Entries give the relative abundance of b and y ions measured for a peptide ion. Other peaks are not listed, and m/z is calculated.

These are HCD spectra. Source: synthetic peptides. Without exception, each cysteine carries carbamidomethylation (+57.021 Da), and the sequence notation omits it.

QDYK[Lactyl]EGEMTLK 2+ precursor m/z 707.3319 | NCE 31
- 147.113 530 "y1+"
- 244.093 431 "b2+"
- 260.197 308 "y2+"
- 311.167 15 "y5++"
- 361.245 283 "y3+"
- 407.156 299 "b3+"
- 492.285 313 "y4+"
- 504.258 192 "y8++"
- 585.789 64 "y9++"
- 607.272 43 "b4+"
- 621.328 92 "y5+"
- 634.279 70 "b10++"
- 678.349 898 "y6+"
- 736.315 16 "b5+"
- 793.336 2 "b6+"
- 807.392 999 "y7+"
- 1007.508 386 "y8+"
- 1053.419 14 "b8+"
- 1170.571 270 "y9+"
- 1267.551 10 "b10+"
- 1285.598 100 "y10+"

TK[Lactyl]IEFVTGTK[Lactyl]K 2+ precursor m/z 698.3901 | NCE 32
- 147.113 97 "y1+"
- 302.171 999 "b2+"
- 347.229 122 "y2+"
- 353.211 8 "y6++"
- 415.255 263 "b3+"
- 448.277 69 "y3+"
- 505.298 125 "y4+"
- 544.298 105 "b4+"
- 606.346 310 "y5+"
- 625.337 3 "b10++"
- 647.866 23 "y10++"
- 691.366 43 "b5+"
- 705.414 162 "y6+"
- 790.435 35 "b6+"
- 852.483 217 "y7+"
- 948.504 18 "b8+"
- 981.525 655 "y8+"
- 1094.609 578 "y9+"
- 1294.725 13 "y10+"

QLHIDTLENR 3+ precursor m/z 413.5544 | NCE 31
- 175.119 334 "y1+"
- 209.606 23 "y3++"
- 246.650 9 "b4++"
- 266.148 46 "y4++"
- 289.162 361 "y2+"
- 304.164 51 "b5++"
- 316.672 20 "y5++"
- 374.185 34 "y6++"
- 379.209 86 "b3+"
- 418.204 999 "y3+"
- 492.293 45 "b4+"
- 499.257 199 "y8++"
- 531.289 157 "y4+"
- 555.799 28 "y9++"
- 607.320 11 "b5+"
- 632.336 175 "y5+"
- 708.367 84 "b6+"
- 747.363 183 "y6+"
- 860.447 43 "y7+"